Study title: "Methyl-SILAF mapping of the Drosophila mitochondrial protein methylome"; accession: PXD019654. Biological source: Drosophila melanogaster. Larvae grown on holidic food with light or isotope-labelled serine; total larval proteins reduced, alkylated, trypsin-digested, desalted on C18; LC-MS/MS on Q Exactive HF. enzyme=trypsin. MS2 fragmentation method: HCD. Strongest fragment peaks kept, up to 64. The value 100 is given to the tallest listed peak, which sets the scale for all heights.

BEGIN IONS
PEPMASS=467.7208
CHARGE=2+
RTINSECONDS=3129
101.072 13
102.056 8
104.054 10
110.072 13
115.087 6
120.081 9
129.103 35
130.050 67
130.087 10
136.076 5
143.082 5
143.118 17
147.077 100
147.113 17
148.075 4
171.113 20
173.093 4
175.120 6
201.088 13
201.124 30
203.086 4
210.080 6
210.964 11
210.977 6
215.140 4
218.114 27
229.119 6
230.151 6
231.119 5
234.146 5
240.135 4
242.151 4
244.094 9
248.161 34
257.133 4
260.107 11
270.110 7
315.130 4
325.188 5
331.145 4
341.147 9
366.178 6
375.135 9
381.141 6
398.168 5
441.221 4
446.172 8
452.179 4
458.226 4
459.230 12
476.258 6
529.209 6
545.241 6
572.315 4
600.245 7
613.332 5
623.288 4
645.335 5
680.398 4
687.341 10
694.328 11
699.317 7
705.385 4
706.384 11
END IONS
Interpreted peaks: 147.077: y1, 218.114: y2, 171.113: b2, 545.241: b5, 130.050: y1-NH3, 201.088: y2-NH3, 699.317: b7-H2O, 143.118: a2, 315.130: internal QDA, 331.145: internal AMQ, 375.135: internal MQD, 446.172: internal AMQD, 101.072: imm Q, 104.054: imm M
Putative peptide: VAMQDATAQ (98%)
Modified residues: none
Explained intensity: 43%
Cleavages seen: 4 of 8
From protein: Aconitate hydratase, mitochondrial (mAcon1, Q9VIE8)
Location: 103-111
Neutral mass: 933.427 Da
Order not fixed by the main ion series: V1-A2, M3-D5, A6-T7